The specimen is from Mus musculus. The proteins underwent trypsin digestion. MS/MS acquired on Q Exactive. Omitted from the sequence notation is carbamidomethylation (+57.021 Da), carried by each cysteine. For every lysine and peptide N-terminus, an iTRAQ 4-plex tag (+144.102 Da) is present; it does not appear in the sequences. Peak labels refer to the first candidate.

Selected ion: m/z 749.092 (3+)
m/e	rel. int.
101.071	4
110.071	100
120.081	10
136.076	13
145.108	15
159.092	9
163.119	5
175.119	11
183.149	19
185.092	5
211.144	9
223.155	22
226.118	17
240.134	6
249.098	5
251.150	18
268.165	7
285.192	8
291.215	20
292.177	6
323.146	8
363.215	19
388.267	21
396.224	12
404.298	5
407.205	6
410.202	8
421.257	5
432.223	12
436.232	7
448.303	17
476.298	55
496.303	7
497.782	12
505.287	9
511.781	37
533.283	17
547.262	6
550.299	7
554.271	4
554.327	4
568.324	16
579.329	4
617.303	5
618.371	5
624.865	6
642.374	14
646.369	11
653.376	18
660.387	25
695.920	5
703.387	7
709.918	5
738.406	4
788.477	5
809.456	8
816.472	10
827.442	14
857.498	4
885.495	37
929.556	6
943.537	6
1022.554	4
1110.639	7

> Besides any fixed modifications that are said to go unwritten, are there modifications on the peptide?
No, there is none to report.

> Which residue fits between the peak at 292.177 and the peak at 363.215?
The difference is 71.038, which corresponds to alanine (A), residue mass 71.037.

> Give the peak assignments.
432.22: y(3), 617.30: y(5), 827.44: y(7), 1110.64: y(10), 292.18: b(1), 363.22: b(2), 476.30: b(3), 660.39: b(5), 885.50: b(7), 1022.55: b(8), 511.78: b(8)++, 568.32: b(9)++, 624.87: b(10)++, 653.38: b(11)++, 709.92: b(12)++, 642.37: b(5)-H2O, 448.30: a(3), 857.50: a(7), 183.15: internal LP-CO, 185.09: internal PS, 211.14: internal LP, 223.16: internal HI-CO, 226.12: internal PQ, 251.15: internal HI, 268.17: internal GLP, 323.15: internal GQH, 396.22: internal PIGQ, 410.20: internal PSPQ, 421.26: internal HILG, 436.23: internal IGQH, 533.28: internal PIGQH, 547.26: internal PSPQH, 646.37: internal PQHILG, 101.07: imm(Q), 110.07: imm(H), 120.08: imm(F), 136.08: imm(Y), 145.11: whole tag

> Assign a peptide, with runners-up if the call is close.
FALPSPQHILGLPIGQHIY (99%)